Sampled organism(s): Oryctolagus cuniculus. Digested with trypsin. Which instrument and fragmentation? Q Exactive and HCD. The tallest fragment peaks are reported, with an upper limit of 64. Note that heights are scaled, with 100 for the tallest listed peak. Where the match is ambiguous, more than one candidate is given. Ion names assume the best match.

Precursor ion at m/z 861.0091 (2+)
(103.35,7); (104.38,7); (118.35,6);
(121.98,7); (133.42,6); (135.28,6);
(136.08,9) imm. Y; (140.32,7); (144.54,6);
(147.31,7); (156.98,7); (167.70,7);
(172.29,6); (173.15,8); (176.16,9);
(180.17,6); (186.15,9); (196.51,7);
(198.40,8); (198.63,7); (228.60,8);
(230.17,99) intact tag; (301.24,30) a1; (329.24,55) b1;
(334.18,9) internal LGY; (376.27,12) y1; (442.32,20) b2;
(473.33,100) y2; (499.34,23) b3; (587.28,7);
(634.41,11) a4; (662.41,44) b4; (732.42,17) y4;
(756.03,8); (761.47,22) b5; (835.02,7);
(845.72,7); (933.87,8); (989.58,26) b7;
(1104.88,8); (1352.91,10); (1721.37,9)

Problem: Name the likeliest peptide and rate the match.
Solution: {"[+229.1629]-VLGYVVEMQPK[+229.1629]": "99%"}